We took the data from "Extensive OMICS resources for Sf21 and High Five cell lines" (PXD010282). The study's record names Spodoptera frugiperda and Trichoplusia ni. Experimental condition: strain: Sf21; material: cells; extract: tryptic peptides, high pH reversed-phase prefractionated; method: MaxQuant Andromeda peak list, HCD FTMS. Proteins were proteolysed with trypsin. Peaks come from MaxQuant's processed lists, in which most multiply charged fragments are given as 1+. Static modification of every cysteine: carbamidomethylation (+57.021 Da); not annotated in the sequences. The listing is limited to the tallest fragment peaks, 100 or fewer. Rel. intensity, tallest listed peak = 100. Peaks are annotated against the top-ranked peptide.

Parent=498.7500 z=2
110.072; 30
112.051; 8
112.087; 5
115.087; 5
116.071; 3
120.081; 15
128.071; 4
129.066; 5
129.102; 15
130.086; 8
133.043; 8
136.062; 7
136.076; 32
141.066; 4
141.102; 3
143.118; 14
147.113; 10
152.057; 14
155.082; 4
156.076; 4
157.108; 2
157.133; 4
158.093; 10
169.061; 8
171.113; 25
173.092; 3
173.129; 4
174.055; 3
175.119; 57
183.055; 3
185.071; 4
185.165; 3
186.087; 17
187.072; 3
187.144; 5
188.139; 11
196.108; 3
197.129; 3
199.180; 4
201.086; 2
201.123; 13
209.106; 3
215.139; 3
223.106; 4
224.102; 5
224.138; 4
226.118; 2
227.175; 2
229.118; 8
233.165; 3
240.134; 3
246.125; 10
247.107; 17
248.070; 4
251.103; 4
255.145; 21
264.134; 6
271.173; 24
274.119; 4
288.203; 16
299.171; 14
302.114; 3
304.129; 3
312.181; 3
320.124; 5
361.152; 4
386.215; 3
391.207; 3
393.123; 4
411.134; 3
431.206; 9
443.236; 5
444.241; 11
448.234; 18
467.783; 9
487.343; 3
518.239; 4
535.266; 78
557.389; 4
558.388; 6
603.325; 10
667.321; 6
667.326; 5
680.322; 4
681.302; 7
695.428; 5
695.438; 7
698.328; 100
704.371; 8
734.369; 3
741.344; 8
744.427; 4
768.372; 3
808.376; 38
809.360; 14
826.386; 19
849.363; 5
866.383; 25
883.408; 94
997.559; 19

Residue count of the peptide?
8 amino acid residues.

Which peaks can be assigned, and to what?
175.119 [y1 +R] | 288.203 [y2 +L] | 448.234 [y3 +C] | 535.266 [y4 +S] | 698.328 [y5 +Y] | 826.386 [y6 +Q] | 883.408 [y7 +G] | 171.113 [b2 +LG] | 299.171 [b3 +Q] | 157.108 [y1-18] | 158.093 [y1-17] | 431.206 [y3-17] | 518.239 [y4-17] | 680.322 [y5-18] | 681.302 [y5-17] | 808.376 [y6-18] | 809.360 [y6-17] | 866.383 [y7-17] | 143.118 [a2] | 271.173 [a3] | 186.087 [internal GQ] | 223.106 [internal YS-28] | 248.070 [internal SC] | 251.103 [internal YS] | 361.152 [internal SCL] | 393.123 [internal YSC-18] | 411.134 [internal YSC] | 112.087 [Imm-R-17] | 133.043 [Imm-C(cam)] | 136.076 [Imm-Y]

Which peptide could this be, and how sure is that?
LGQYSCLR
Confidence: 0.99
Not ruled out: n/a

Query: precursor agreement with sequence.
The calculated m/z equals 498.7502; accordingly, the error equals -0.4 ppm.

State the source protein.
SFRICE_014937 (SFRICE_014937, A0A2H1WXL7, Spodoptera frugiperda), residues 181 to 188; it is shared, with other genes numbering 1.